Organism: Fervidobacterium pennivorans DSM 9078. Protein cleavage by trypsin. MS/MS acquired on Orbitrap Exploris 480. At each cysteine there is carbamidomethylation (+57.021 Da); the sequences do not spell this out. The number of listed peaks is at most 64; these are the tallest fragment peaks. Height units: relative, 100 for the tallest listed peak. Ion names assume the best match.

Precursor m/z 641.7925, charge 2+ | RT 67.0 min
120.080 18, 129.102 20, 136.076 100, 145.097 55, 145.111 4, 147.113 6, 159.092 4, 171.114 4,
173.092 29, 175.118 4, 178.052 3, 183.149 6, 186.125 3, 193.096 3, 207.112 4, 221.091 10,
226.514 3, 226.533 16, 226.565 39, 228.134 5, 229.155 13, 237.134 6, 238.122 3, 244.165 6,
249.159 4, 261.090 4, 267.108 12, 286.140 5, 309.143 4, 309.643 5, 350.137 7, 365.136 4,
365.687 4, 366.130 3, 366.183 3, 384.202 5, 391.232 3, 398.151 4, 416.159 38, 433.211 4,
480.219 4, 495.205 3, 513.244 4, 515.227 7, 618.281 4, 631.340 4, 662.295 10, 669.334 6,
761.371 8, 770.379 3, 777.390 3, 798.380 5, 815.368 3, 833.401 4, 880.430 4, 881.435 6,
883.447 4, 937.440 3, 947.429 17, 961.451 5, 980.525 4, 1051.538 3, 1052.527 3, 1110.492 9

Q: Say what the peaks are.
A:
416.16 → y3 +HEM
515.23 → y4 +V
662.30 → y5 +F
761.37 → y6 +V
947.43 → y8 +GE
1110.49 → y9 +Y
173.09 → b2 +TA
261.09 → y2-18
398.15 → y3-18
145.10 → a2
193.10 → YG-28 internal
221.09 → YG internal
237.13 → VH internal
267.11 → HE internal
286.14 → GEV internal
350.14 → YGE internal
384.20 → FVH internal
433.21 → GEVF internal
513.24 → FVHE internal
120.08 → imm F
136.08 → imm Y

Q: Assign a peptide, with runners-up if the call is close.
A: TAYGEVFVHEM
ID confidence: near certain, 99%

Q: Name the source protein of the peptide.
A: Dipeptidyl aminopeptidase/acylaminoacyl peptidase (Ferpe_1527, H9UDK2), residues 450 to 460.

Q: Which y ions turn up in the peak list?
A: y3, y4, y5, y6, y8 and y9.

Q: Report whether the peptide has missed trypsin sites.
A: None present.